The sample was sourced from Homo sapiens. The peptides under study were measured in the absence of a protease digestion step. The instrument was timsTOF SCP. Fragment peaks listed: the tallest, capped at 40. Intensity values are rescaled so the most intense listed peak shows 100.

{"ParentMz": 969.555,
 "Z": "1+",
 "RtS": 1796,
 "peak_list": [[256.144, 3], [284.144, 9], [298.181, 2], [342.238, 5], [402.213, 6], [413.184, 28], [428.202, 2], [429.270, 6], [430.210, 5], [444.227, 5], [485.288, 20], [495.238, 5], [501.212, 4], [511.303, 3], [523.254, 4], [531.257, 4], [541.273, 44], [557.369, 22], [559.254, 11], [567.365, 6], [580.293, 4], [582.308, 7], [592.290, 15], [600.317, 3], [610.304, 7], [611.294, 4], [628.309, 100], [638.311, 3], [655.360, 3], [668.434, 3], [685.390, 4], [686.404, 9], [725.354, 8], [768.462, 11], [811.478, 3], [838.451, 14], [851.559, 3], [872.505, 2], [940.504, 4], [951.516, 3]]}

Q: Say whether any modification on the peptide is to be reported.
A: None.

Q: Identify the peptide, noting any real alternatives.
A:
#1 PWEKSPIL (confidence 99%)

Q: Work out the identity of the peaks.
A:
256.144: a2
284.144: b2
298.181: internal SPI
342.238: y3
413.184: b3
429.270: y4
444.227: internal WEK
523.254: b4-H2O
531.257: internal WEKS
541.273: b4
557.369: y5
600.317: a5
610.304: b5-H2O
611.294: b5-NH3
628.309: b5
686.404: y6
725.354: b6
838.451: b7
872.505: y7
951.516: prec-H2O